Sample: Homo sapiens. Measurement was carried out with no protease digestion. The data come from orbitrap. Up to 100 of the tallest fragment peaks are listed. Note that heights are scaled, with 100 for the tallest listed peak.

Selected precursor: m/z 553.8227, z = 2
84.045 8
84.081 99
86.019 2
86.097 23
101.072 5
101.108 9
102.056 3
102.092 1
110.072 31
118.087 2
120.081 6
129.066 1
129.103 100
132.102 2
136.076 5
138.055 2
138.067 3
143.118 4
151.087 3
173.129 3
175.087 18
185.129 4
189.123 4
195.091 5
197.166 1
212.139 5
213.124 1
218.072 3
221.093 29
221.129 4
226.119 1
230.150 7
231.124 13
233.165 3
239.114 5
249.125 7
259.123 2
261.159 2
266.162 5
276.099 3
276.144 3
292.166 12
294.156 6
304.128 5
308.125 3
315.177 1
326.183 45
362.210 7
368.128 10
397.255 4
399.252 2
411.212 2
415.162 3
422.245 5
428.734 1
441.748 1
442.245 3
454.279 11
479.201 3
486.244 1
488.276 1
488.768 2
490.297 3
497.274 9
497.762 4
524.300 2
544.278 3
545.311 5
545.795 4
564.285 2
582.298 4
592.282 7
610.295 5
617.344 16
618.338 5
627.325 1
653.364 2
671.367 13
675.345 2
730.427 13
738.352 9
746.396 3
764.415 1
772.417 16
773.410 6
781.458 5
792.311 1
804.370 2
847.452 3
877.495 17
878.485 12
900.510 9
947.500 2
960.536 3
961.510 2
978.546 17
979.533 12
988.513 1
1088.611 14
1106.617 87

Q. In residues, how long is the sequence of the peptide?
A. A total of 9 residues.

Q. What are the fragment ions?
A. 84.081 -> imm K-17, 86.097 -> imm L/I, 101.108 -> a_1, 110.072 -> imm H, 120.081 -> imm F, 132.102 -> y_1, 136.076 -> imm Y, 189.123 -> y_2, 212.139 -> b_2-18, 213.124 -> b_2-17, 230.150 -> b_2, 326.183 -> y_3, 362.210 -> int. TFI, 454.279 -> y_4, 486.244 -> int. YKHG, 488.276 -> b_8(2+), 545.311 -> prec-17(2+), 617.344 -> y_5, 653.364 -> b_5, 730.427 -> y_6, 781.458 -> b_6, 877.495 -> y_7, 900.510 -> b_7-18, 960.536 -> y_8-18, 961.510 -> y_8-17, 978.546 -> y_8

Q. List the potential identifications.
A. KTFIYKHGL, confident, 99%

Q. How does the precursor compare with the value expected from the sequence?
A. The expected m/z is 553.8215, making the error +2.2 ppm.